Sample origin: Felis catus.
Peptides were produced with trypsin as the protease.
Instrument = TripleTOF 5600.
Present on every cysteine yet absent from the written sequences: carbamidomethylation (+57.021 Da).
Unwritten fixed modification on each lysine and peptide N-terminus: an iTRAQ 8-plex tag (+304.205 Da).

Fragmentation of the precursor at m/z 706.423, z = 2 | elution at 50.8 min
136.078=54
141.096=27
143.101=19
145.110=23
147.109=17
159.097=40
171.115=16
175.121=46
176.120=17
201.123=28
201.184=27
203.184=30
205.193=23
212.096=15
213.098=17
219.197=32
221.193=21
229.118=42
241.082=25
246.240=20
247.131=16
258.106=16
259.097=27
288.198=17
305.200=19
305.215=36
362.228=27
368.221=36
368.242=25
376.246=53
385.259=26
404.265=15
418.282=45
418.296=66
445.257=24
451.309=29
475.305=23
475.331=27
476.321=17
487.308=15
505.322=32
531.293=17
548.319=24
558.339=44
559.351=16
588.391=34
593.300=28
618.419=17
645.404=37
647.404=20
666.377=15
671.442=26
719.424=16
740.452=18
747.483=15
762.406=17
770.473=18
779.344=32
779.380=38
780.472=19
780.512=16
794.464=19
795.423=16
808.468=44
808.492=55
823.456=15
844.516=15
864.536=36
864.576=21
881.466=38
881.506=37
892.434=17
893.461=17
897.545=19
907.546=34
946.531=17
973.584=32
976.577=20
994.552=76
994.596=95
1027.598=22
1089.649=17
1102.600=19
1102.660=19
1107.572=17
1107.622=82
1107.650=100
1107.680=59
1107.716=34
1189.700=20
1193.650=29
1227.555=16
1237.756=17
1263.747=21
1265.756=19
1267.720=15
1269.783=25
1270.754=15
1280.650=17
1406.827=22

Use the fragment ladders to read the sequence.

The precursor ion at m/z 706.423 carries charge 2+, so its neutral mass is 1410.831 Da.

y series, C-terminal residue first, counted from water plus a proton (19.018):
y1 175.121: +156.103 = R
y2 288.198: +113.077 = L/I
y3 385.259: +97.061 = P
y4 548.319: +163.060 = Y
y5 647.404: +99.085 = V
y7 881.506: +234.102 = possibly A + Y, or F + S, or H + P (order not shown)
y8 994.596: +113.090 = L/I
Gap between the last y ion and the whole peptide (MH+): 417.24 = L/I with the terminal +304.21

b series, read from the N-terminus, starting from a proton (1.007):
b1 418.296: +417.289 = L/I with the terminal +304.21
b? 864.576: +446.280 = a gap, left open

Result: LL<gap 234.102>VYPLR, incomplete where a mass is shown. Leu and Ile weigh the same, so both are written L.

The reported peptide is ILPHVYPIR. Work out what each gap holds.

The gap of 234.102 is PH, calculated 234.112.
Whole peptide: calculated 1410.865 Da, measured 1410.831.

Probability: 95%
Peak identities:
imm Y 136.078
y1+ 175.121
y2+ 288.198
cleaved tag 305.215
y3+ 385.259
b1+ 418.296
b6-H2O++ 505.322
y4-NH3+ 531.293
y4+ 548.319
y5+ 647.404
b4-H2O+ 747.483
b5+ 864.576
y7+ 881.506
y8+ 994.596
b8+ 1237.756